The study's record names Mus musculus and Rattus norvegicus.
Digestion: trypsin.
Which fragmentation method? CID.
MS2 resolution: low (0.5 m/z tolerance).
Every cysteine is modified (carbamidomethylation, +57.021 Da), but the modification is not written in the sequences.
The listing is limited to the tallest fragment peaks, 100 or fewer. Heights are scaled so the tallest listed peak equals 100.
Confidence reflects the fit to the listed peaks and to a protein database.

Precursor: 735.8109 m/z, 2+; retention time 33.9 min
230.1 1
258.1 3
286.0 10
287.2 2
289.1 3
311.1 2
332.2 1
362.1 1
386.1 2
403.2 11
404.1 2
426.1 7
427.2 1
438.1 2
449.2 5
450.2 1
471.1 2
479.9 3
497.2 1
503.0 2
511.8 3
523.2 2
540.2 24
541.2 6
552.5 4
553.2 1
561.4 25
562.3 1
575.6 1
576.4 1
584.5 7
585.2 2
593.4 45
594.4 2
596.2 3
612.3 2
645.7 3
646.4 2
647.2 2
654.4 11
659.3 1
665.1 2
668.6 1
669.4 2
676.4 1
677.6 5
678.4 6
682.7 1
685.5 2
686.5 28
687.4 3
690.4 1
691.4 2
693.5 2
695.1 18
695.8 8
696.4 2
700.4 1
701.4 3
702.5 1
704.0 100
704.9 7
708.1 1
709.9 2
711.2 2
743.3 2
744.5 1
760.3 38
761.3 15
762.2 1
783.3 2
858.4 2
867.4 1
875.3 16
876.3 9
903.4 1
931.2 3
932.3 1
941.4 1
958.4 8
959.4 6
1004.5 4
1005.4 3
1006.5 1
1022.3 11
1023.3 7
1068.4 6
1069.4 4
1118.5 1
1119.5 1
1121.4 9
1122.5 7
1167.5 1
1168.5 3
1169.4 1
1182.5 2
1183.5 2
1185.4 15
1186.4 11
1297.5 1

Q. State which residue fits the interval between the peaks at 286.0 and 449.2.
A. A difference of 163.2 is observed; it matches tyrosine (Y), residue mass 163.1.

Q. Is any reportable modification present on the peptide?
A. Yes. Present: oxidation on M4.

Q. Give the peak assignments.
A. 289.1 = y2+; 403.2 = y3+; 540.2 = y4+; 760.3 = y6+; 875.3 = y7+; 1022.3 = y8+; 511.8 = y8++; 1185.4 = y9+; 593.4 = y9++; 686.5 = y10++; 286.0 = b2+; 449.2 = b3+; 596.2 = b4+; 931.2 = b7+; 1068.4 = b8+; 1004.5 = y8-H2O+; 258.1 = a2+; 404.1 = y3+ isotope; 450.2 = b3+ isotope; 541.2 = y4+ isotope; 761.3 = y6+ isotope; 876.3 = y7+ isotope; 932.3 = b7+ isotope; 1023.3 = y8+ isotope; 1069.4 = b8+ isotope; 1186.4 = y9+ isotope

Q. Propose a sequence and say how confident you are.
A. VWYM(ox)DGYHNNR
Probability correct: 99%